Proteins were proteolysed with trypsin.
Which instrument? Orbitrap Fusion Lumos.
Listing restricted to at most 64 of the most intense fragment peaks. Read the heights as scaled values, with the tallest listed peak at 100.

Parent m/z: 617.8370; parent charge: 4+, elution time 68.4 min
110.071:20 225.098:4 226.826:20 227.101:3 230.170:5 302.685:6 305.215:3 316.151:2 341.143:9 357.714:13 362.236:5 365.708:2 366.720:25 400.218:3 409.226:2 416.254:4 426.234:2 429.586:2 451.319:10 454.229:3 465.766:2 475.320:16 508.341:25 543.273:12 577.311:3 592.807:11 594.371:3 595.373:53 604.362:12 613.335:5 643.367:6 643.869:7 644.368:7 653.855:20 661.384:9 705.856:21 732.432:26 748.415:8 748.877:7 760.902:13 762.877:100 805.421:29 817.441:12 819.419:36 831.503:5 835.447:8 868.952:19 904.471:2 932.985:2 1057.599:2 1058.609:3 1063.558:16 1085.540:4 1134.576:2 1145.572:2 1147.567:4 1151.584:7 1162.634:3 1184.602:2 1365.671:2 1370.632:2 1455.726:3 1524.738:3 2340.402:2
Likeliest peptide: [TMTpro]-GIEGSSLDVPENIVHSGK[TMTpro] + a sodium ion in place of a proton (+21.982 Da) (site open)
Probability: 90%
Marked peaks: 451.32: y1 | 508.34: y2 | 595.37: y3 | 732.43: y4 | 366.72: y4^2 | 831.50: y5 | 416.25: y5^2 | 760.90: y11^2 | 817.44: y12^2 | 904.47: y14^2 | 932.99: y15^2 | 362.24: b1 | 475.32: b2 | 604.36: b3 | 661.38: b4 | 748.42: b5 | 835.45: b6 | 1085.54: b8 | 1184.60: b9 | 1524.74: b12 | 357.71: y4-H2O^2 | 643.37: b4-H2O | 613.34: precursor-H2O^4 | 225.10: HS internal | 227.10: PE internal | 341.14: PEN internal | 454.23: PENI internal | 110.07: Imm-H | 305.22: intact tag